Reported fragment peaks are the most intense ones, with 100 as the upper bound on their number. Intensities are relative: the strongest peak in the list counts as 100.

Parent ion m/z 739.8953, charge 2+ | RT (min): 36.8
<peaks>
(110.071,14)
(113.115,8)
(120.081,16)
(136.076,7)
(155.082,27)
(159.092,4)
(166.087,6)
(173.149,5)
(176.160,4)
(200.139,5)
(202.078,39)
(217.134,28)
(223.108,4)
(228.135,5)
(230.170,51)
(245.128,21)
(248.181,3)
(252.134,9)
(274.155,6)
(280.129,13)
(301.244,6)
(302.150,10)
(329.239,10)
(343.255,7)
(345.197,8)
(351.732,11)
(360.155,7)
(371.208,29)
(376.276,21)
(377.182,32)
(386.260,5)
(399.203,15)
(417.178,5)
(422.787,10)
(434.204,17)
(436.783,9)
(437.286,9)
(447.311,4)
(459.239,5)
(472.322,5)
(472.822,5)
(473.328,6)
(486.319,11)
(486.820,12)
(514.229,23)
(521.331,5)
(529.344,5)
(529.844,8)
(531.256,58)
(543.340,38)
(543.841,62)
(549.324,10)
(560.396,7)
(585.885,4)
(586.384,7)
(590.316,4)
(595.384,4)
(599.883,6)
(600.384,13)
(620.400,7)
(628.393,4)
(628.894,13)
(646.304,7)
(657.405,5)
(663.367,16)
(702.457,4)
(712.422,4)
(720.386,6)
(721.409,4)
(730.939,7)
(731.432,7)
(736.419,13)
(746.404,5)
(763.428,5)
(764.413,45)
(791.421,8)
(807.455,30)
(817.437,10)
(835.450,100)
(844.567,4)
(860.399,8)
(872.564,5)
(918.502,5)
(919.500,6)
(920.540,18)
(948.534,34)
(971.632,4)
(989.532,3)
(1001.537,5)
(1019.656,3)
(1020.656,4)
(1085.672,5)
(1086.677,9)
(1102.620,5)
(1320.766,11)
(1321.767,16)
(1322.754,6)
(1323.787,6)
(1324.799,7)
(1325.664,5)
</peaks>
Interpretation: [TMT6plex]-VGYNTAIPGPFN (99%)
Modified residues: a TMT 6/10/11-plex tag on the N-terminus
Molecular formula: C66[13C]4H104N15[15N]O19
Monoisotopic mass: 1477.7768 Da
Mass error: -0.5 ppm
Cleavages seen: 10 of 11
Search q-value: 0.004
Peptide ends: one end was not made by the enzyme
Stretches of unproven order: F11-N12
Fragment matches:
m/z 120.081: imm F
m/z 136.076: imm Y
m/z 230.170: intact tag
m/z 252.134: internal PGP
m/z 280.129: y2
m/z 301.244: a1
m/z 302.150: internal GPF
m/z 329.239: b1
m/z 360.155: y3-NH3
m/z 377.182: y3
m/z 386.260: b2
m/z 399.203: internal PGPF
m/z 417.178: y4-NH3
m/z 434.204: y4
m/z 514.229: y5-NH3
m/z 521.331: a3
m/z 531.256: y5
m/z 549.324: b3
m/z 663.367: b4
m/z 736.419: a5
m/z 746.404: b5-H2O
m/z 764.413: b5
m/z 807.455: a6
m/z 817.437: b6-H2O
m/z 835.450: b6
m/z 920.540: a7
m/z 948.534: b7
m/z 1102.620: b9

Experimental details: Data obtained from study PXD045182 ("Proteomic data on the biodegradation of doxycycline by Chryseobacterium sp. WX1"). The sample was taken from Chryseobacterium sp. P567. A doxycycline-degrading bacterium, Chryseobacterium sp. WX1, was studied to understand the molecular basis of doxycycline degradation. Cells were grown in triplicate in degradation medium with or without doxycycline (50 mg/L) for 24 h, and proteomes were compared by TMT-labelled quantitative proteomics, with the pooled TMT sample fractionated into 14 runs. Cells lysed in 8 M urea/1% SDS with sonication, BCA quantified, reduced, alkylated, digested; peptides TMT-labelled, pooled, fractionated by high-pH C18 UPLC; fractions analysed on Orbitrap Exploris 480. Proteins were proteolysed with trypsin. How were the spectra acquired? On Orbitrap Exploris 480, using HCD.